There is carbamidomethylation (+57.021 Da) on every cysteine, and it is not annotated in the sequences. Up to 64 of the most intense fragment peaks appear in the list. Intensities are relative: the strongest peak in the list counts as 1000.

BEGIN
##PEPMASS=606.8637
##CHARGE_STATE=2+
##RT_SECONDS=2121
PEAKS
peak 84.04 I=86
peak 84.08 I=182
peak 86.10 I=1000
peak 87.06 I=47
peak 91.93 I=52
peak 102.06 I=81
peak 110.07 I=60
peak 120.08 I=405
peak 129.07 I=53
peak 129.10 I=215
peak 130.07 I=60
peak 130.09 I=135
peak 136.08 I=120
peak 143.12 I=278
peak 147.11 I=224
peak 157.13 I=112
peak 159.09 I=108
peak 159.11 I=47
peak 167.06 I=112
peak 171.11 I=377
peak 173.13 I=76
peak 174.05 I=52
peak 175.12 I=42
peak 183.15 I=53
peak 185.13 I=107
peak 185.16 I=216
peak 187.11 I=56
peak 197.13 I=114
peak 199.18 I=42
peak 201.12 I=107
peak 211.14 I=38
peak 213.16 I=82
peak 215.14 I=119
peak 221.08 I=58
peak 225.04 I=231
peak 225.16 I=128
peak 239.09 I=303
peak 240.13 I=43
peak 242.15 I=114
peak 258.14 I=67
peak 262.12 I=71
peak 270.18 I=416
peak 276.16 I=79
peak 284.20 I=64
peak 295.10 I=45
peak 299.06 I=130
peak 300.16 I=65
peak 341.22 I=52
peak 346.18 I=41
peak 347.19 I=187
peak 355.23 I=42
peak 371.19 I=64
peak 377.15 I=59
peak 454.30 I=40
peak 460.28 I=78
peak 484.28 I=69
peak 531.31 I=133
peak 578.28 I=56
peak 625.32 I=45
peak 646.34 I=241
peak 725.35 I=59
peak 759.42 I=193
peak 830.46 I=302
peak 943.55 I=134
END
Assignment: GLVIALN(deam)AIAEK
How sure: 99%
Modifications: deamidation on N7; Formula: C55H97N13O17; Error: +0.3 ppm; Bonds covered: 10 of 11; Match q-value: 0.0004; From protein: Large ribosomal subunit protein uL10 (rplJ, A3DIZ2); Residues: 162-173
Fragment assignments: {"y1": 147.11, "y2": 276.16, "y3": 347.19, "y4": 460.28, "y5": 531.31, "y6": 646.34, "y7": 759.42, "y8": 830.46, "y9": 943.55, "b2": 171.11, "b3": 270.18, "b5": 454.30, "y1-H2O": 129.10, "y1-NH3": 130.09, "y2-H2O": 258.14, "a2": 143.12, "int(IA-CO)": 157.13, "int(IA)": 185.13, "int(LV-CO)": 185.16, "int(LV)": 213.16, "int(VIA)": 284.20, "int(ALN(deam))": 300.16, "int(ALN(deam)A)": 371.19, "imm(E-H2O)": 84.04, "imm(K-NH3)": 84.08, "imm(L/I)": 86.10, "imm(E)": 102.06}

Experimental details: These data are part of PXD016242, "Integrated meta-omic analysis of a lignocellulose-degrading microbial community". Experimental condition: organism: SEM1b microbial consortium (Ruminiclostridium thermocellum, Coprothermobacter proteolyticus, Methanothermobacter thermautotrophicus and others); material: cells from culture; medium: spruce cellulose medium; time: 13 h. Digest: trypsin. Tandem mass spectra were obtained on Q Exactive by means of HCD fragmentation.